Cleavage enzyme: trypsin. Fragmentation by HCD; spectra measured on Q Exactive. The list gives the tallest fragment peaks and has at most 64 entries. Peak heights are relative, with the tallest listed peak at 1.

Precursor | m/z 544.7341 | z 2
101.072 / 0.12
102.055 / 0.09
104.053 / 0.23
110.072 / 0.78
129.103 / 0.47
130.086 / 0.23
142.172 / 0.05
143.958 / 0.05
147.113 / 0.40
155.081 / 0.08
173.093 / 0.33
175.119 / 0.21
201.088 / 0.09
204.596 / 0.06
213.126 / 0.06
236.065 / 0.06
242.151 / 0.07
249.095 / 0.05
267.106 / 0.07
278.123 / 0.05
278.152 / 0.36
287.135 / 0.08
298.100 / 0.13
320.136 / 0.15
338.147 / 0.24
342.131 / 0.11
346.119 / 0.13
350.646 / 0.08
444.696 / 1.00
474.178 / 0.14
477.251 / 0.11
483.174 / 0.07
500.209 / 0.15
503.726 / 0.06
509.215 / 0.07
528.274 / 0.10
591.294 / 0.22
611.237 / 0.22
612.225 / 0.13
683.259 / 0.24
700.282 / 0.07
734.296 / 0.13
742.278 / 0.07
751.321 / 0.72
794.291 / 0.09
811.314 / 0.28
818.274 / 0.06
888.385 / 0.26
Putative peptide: AEHC(cam)NAQMK
Match probability: 0.99
Calculated mass: 1087.4539 Da
Explained intensity: 82%
Bonds covered: 8 of 8
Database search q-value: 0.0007
Observed mass: 1087.454 Da
Specificity: one end was not made by the enzyme
Peak labels: 444.70 y7++ | 110.07 immonium H | 751.32 y6 | 129.10 y1-H2O | 147.11 y1 | 278.15 y2 | 173.09 a2 | 811.31 b7 | 888.39 y7 | 683.26 b6 | 338.15 b3 | 104.05 immonium M | 130.09 y1-NH3 | 591.29 y5 | 500.21 y8-H2O++ | 320.14 b3-H2O | 474.18 int C(cam)NAQ | 298.10 b5-NH3++ | 734.30 y6-NH3 | 346.12 int C(cam)NA | 612.23 b5 | 101.07 immonium Q | 342.13 b6++ | 477.25 y4 | 794.29 b7-NH3 | 102.06 immonium E | 201.09 b2 | 509.22 y8++